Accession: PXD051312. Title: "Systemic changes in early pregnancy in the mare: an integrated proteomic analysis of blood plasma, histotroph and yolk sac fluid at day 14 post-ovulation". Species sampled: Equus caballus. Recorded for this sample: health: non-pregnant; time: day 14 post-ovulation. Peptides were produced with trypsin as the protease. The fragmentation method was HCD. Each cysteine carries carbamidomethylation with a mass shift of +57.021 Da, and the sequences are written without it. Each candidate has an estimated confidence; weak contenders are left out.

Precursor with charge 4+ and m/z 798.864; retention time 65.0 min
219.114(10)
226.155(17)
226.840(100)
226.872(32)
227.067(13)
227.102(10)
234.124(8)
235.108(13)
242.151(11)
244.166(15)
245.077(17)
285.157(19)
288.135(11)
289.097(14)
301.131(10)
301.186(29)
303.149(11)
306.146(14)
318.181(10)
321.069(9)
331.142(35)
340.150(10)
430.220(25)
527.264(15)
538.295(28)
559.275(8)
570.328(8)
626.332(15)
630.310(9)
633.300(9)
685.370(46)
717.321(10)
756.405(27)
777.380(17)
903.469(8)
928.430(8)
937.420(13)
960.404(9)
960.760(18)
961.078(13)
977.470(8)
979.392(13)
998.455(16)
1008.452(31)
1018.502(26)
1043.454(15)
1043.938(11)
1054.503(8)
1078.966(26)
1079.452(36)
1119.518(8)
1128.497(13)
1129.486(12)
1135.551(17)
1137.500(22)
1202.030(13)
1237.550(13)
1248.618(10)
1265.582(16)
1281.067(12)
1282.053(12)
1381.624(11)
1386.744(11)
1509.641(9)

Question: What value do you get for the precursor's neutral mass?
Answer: With 1.00728 as the proton mass, (m/z − 1.00728) × 4 = 3191.427 Da.

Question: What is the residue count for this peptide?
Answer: 29 residues.

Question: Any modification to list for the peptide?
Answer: None.

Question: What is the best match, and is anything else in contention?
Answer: TVLGNFSAFVAKCCGAEDKEACFAEEGPK
Confidence: 0.99

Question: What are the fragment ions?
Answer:
* 1008.452 = y_9
* 301.186 = y_3
* 1078.966 = y_19^2+
* 1137.500 = y_10
* 285.157 = int(LGN)
* 226.155 = y_2-H2O
* 777.380 = y_7
* 1265.582 = y_11
* 1043.454 = y_18^2+
* 244.166 = y_2
* 306.146 = int(FSA)
* 289.097 = int(CGA)
* 1237.550 = y_22^2+
* 979.392 = y_17^2+
* 937.420 = y_8
* 1128.497 = y_20^2+
* 1202.030 = y_21^2+
* 1282.053 = b_23^2+
* 1281.067 = y_23^2+
* 288.135 = int(FSA-H2O)
* 318.181 = int(AFV)
* 630.310 = y_6
* 1509.641 = y_13
* 633.300 = y_11^2+
* 960.404 = y_26^3+
* 559.275 = y_5
* 1119.518 = b_21-H2O^2+

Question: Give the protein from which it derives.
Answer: Albumin (ALB, A0A3Q2I2E9), residues 606 to 634.

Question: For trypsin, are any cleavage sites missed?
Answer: It contains 2, located after K12 and K19.

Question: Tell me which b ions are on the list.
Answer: b23.